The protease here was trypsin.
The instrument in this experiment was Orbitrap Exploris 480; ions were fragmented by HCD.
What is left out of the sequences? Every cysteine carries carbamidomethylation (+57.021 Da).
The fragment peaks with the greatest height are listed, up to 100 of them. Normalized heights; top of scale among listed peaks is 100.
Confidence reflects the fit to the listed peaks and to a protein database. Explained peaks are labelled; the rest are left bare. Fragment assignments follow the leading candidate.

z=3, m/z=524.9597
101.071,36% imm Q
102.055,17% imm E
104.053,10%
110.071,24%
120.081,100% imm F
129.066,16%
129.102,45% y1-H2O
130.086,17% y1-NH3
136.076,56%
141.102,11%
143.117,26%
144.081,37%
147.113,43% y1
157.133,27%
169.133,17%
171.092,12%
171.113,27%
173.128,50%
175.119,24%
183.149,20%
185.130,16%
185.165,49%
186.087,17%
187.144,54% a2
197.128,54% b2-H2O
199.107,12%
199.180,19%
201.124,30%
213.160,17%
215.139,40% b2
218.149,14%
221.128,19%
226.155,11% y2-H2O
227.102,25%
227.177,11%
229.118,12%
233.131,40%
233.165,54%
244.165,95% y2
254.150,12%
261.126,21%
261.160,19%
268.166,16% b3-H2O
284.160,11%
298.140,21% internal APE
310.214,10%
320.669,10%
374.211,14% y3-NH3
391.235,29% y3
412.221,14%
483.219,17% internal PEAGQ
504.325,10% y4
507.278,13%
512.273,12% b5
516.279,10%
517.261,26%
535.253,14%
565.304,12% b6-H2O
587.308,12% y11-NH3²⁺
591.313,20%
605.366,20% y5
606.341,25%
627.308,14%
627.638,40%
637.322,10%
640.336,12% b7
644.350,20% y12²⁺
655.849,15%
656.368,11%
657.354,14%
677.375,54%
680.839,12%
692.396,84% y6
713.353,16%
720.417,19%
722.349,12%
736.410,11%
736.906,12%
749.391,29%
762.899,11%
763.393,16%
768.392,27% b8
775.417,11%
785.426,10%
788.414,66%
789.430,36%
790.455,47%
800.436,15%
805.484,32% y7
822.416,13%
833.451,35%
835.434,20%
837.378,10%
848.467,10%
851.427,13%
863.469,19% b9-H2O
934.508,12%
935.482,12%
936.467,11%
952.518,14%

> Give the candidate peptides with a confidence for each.
LTAPEAGQISTIFPK
Chance of being right: 99%
Not ruled out: none close

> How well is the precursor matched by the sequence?
The deviation from the calculated m/z of 524.9592 is +0.9 ppm.